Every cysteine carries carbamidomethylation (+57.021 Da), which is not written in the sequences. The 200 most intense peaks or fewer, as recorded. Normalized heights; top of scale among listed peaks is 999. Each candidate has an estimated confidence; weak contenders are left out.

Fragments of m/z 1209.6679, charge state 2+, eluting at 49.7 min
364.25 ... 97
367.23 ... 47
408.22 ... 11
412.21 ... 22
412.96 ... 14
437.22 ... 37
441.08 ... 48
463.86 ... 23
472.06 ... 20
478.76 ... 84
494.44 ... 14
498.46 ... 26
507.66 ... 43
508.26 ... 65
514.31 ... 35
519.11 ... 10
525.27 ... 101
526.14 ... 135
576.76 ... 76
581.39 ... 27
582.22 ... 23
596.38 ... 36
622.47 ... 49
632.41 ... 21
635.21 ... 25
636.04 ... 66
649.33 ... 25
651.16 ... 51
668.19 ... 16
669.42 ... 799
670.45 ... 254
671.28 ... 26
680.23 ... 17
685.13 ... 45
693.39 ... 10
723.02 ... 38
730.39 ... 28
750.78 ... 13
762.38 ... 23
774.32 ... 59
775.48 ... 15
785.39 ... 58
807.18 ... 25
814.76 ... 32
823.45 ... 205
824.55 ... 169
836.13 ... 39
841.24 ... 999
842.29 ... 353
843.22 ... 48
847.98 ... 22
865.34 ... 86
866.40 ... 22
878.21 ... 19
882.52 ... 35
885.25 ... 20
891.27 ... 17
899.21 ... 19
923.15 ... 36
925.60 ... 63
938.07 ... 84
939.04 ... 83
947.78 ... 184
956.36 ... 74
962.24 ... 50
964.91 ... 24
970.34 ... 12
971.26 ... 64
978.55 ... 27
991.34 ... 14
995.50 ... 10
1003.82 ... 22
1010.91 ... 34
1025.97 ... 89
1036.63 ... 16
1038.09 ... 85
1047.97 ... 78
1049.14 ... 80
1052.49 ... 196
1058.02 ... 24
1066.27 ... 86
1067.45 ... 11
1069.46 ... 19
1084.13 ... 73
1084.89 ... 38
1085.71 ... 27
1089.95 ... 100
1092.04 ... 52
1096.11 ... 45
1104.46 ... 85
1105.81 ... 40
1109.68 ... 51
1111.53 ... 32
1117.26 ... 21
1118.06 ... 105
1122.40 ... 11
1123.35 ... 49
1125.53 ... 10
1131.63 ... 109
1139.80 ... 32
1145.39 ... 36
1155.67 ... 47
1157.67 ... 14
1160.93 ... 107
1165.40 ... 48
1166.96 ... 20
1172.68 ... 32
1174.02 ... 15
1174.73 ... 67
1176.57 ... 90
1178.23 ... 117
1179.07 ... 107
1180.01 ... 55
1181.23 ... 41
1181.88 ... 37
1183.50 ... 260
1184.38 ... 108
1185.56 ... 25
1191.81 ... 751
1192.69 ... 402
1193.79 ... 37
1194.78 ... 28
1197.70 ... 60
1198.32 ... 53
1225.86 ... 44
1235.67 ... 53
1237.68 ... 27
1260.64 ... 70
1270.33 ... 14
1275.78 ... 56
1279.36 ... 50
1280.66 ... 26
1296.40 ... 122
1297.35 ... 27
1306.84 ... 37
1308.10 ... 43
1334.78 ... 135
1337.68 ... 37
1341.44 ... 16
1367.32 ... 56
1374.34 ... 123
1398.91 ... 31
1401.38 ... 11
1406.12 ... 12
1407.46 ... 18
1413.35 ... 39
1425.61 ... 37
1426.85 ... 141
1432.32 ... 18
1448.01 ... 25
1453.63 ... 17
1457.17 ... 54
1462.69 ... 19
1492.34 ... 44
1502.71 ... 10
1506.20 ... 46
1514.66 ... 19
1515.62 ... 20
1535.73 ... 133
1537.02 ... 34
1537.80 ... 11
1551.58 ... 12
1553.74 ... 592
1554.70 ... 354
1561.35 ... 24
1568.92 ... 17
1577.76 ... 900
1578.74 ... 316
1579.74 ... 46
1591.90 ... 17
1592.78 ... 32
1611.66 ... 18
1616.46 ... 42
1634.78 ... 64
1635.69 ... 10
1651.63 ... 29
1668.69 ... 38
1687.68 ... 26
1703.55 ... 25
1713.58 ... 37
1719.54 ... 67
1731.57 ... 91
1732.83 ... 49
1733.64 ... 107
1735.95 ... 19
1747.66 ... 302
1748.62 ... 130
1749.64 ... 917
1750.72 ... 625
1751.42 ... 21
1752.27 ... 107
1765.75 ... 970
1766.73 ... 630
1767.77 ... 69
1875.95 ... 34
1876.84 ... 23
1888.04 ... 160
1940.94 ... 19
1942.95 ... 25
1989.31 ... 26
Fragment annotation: {"841.24": "y7", "1765.75": "y15", "1749.64": "b16", "1577.76": "b14", "669.42": "y5", "1766.73": "y15 isotope", "1750.72": "b16 isotope", "1553.74": "y13", "1554.70": "y13 isotope", "842.29": "y7 isotope", "1578.74": "b14 isotope", "1183.50": "y10", "670.45": "y5 isotope", "823.45": "y7-H2O", "947.78": "y16^2+", "1334.78": "b12", "1535.73": "y13-H2O", "1296.40": "y11", "1184.38": "y10 isotope", "525.27": "b5", "865.34": "b8", "1066.27": "y9-H2O or b19^2+", "1104.46": "b10-H2O", "956.36": "y8", "508.26": "b5-NH3", "1634.78": "b15", "1235.67": "b11", "1732.83": "b16-NH3", "1165.40": "y10-H2O", "1668.69": "y14", "1425.61": "y12", "514.31": "y4-H2O", "1875.95": "y16-H2O", "1297.35": "y11 isotope", "412.21": "b4", "866.40": "b8 isotope", "1635.69": "b15 isotope"}
Matches:
1. IANLLKPDKEIVQDGDHMIIR - 99%
Calculated monoisotopic mass: 2417.3101 Da; Bond coverage: 13 of 20; From protein: Retinol-binding protein 1 (RBP1, P09455); Order not shown by the fragments: I1-L4, H17-R21

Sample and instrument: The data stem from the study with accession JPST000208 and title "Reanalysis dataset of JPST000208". Biological source: Homo sapiens. Sample conditions: material: cultured cells; health: colorectal cancer; mixed cell lines: SW480 (non-metastatic) and SW620 (metastatic). The protease used was trypsin. These spectra were measured on LTQ Orbitrap Velos. The fragment scans are low resolution (about ±0.5 m/z).